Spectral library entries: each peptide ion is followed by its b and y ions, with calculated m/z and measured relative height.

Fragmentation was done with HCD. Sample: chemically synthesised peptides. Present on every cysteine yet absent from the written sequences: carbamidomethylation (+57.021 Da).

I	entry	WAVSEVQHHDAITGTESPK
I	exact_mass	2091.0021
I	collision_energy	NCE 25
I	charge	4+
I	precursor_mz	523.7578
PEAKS
868.416 15% <y16++>
832.441 4% <y8+>
719.357 83% <y7+>
687.333 35% <b12++>
672.335 23% <b6+>
646.815 11% <y12++>
635.982 23% <y18+++>
630.791 100% <b11++>
618.309 63% <y6+>
612.302 34% <y17+++>
595.273 17% <b10++>
579.280 8% <y16+++>
573.267 7% <b5+>
561.288 19% <y5+>
537.759 4% <b9++>
492.241 9% <b13+++>
460.240 12% <y4+>
458.558 4% <b12+++>
420.863 21% <b11+++>
397.184 4% <b10+++>
360.182 19% <y7++>
357.192 3% <b3+>
331.198 8% <y3+>
281.148 5% <y5++>
258.124 14% <b2+>
244.166 9% <y2+>
147.113 4% <y1+>
$$$$

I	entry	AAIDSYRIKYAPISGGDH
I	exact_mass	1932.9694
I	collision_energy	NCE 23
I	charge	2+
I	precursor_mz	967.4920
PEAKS
1778.907 3% <b17+>
1462.805 5% <b13+>
1252.668 24% <b11+>
1181.631 10% <b10+>
1157.595 3% <y11+>
1044.511 2% <y10+>
1018.568 10% <b9+>
916.416 10% <y9+>
896.455 3% <y16++>
890.473 64% <b8+>
889.957 100% <b17++>
839.913 5% <y15++>
782.399 29% <y14++>
753.353 14% <y8+>
682.315 30% <y7+>
472.179 14% <y5+>
385.147 6% <y4+>
328.125 4% <y3+>
271.104 3% <y2+>
156.077 18% <y1+>
$$$$

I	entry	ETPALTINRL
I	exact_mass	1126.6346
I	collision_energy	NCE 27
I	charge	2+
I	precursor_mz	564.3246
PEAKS
998.599 1% <y9+>
897.552 27% <y8+>
800.499 13% <y7+>
729.462 27% <y6+>
616.378 39% <y5+>
613.319 1% <b6+>
515.330 12% <y4+>
512.271 1% <b5+>
499.803 2% <y9++>
449.279 100% <y8++>
402.246 6% <y3+>
399.187 2% <b4+>
328.150 1% <b3+>
288.203 1% <y2+>
231.098 5% <b2+>
132.102 1% <y1+>
$$$$

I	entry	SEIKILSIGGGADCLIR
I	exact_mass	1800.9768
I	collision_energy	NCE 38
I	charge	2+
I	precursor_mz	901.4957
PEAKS
1472.825 8% <y14+>
1344.730 44% <y13+>
1231.646 100% <y12+>
1118.562 99% <y11+>
1031.530 38% <y10+>
918.446 91% <y9+>
861.425 20% <y8+>
804.403 6% <y7+>
771.461 2% <b7+>
747.382 3% <y6+>
736.916 1% <y14++>
684.429 7% <b6+>
676.345 2% <y5+>
571.345 45% <b5+>
561.318 92% <y4+>
458.261 10% <b4+>
401.287 4% <y3+>
330.166 25% <b3+>
288.203 6% <y2+>
217.082 74% <b2+>
175.119 40% <y1+>
$$$$

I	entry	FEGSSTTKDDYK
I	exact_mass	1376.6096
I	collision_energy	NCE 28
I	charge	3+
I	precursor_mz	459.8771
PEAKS
1101.506 1% <y10+>
1068.448 1% <b10+>
1044.484 1% <y9+>
957.452 3% <y8+>
870.420 4% <y7+>
769.373 6% <y6+>
668.325 4% <y5+>
615.778 38% <y11++>
551.257 100% <y10++>
540.230 5% <y4+>
534.728 4% <b10++>
522.746 7% <y9++>
479.230 9% <y8++>
477.214 1% <b9++>
435.714 3% <y7++>
425.203 5% <y3+>
421.172 1% <b4+>
419.701 1% <b8++>
385.190 1% <y6++>
334.666 1% <y5++>
334.140 2% <b3+>
310.176 87% <y2+>
277.118 29% <b2+>
147.113 15% <y1+>
$$$$

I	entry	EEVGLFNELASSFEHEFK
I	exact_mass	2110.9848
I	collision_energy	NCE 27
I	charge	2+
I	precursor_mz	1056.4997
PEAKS
1584.733 76% <y13+>
1437.664 100% <y12+>
1194.579 75% <y10+>
1081.495 98% <y9+>
1010.458 86% <y8+>
927.457 75% <y16++>
923.426 48% <y7+>
877.923 80% <y15++>
792.870 52% <y13++>
560.283 50% <y4+>
528.266 62% <b5+>
259.092 55% <b2+>
$$$$

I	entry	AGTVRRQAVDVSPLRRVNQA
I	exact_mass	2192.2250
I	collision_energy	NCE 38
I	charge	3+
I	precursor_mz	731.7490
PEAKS
1139.664 6% <y10+>
1054.575 9% <b10+>
953.564 4% <y8+>
854.982 3% <y15++>
803.960 3% <b15++>
677.383 6% <y12++>
620.841 7% <b12++>
587.326 6% <y5+>
570.336 100% <y10++>
527.791 61% <b10++>
520.802 3% <y9++>
485.283 5% <b5+>
477.286 7% <y8++>
420.744 2% <b8++>
385.225 5% <b7++>
321.196 3% <b6++>
230.114 5% <b3+>
218.114 3% <y2+>
129.066 4% <b2+>
$$$$